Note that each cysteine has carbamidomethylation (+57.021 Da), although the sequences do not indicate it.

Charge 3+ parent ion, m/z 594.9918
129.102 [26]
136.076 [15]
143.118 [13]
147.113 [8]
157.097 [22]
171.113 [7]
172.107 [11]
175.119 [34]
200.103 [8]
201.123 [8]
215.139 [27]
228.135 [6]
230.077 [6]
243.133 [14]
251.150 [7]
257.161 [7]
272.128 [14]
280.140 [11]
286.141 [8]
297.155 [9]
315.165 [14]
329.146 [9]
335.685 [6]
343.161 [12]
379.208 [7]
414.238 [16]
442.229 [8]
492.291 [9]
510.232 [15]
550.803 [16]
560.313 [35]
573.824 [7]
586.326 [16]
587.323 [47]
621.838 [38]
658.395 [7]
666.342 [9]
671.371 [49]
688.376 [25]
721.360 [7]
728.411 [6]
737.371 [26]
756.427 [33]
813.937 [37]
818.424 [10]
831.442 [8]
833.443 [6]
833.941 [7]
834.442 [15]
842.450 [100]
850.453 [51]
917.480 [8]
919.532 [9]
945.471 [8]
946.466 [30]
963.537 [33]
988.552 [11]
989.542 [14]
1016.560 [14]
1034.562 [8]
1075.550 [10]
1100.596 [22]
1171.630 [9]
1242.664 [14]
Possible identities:
1) VGDGLVAAHIIARPHQE [near certain]
Modified residues: none | Share of listed intensity explained: 58% | Cleavages seen: 13 of 16 | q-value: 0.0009 | Peptide ends: one end was not made by the enzyme
Fragment matches: 129.102 (a2); 143.118 (int GL-CO); 157.097 (b2); 171.113 (int GL); 230.077 (int GDG); 251.150 (int HI); 272.128 (b3); 280.140 (int AAH); 286.141 (int DGL); 329.146 (b4); 343.161 (int GDGL); 379.208 (int VAAH); 442.229 (b5); 510.232 (y4); 550.803 (y9++); 586.326 (y10++); 621.838 (y11++); 666.342 (y5); 671.371 (y12++); 737.371 (y6); 756.427 (y14++); 813.937 (y15++); 833.941 (y16-NH3++); 834.442 (y16-NH3++ isotope); 842.450 (y16++); 850.453 (y7); 963.537 (y8); 1100.596 (y9); 1171.630 (y10); 1242.664 (y11)

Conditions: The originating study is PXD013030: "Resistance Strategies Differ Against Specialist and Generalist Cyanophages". Conditions of this sample: organism: Synechococcus; treatment: cyanophage infection. Cleavage enzyme: trypsin. Data were collected with HCD fragmentation on Q Exactive.